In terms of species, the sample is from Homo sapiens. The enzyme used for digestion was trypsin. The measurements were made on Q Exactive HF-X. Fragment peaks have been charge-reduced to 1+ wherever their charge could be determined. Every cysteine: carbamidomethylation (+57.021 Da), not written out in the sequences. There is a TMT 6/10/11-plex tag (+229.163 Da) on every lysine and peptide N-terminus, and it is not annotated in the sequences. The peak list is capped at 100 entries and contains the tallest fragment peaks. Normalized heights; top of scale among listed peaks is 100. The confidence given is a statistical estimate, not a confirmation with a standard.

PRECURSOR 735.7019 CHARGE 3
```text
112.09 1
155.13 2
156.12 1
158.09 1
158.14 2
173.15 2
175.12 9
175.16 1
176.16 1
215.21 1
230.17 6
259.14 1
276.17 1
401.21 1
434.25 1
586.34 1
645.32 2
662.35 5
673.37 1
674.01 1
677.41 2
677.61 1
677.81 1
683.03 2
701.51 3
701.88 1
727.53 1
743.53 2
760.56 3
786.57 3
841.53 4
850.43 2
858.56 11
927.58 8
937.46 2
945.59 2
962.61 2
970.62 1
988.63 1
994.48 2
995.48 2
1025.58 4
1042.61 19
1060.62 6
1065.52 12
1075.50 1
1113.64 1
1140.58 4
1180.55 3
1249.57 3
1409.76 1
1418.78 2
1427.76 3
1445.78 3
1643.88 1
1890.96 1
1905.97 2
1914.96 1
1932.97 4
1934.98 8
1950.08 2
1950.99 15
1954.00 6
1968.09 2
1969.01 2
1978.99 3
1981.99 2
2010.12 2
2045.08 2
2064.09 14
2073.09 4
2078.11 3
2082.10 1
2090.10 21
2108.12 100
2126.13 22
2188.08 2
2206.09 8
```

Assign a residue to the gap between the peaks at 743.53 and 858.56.
Observed 115.03, residue mass 115.03, matched to aspartate (D).

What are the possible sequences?
KRDS[Phospho]DAGSSTPTTSTR (very strong)

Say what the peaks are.
112.09: immonium R-NH3
158.09: y1-NH3
175.12: y1
230.17: cleaved tag
259.14: y2-NH3
276.17: y2
645.32: y6-NH3
662.35: y6
743.53: b2
841.53: b3-NH3
850.43: y8
858.56: b3
927.58: b4-H3PO4
937.46: y9
994.48: y10
995.48: y10 M+1
1042.61: b5-H3PO4
1065.52: y11
1113.64: b6-H3PO4
1140.58: b5
1180.55: y12
1249.57: y13-H3PO4
1445.78: b10-H3PO4
1643.88: b12-H3PO4

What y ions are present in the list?
y1, y2, y6, y8, y9, y10, y11 and y12.

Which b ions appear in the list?
b2, b3 and b5.

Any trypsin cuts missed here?
n = 2; after K1 and R2.

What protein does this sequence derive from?
SWI/SNF-related matrix-associated actin-dependent regulator of chromatin subfamily A member 4 (SMARCA4, P51532), residues 1414 to 1429.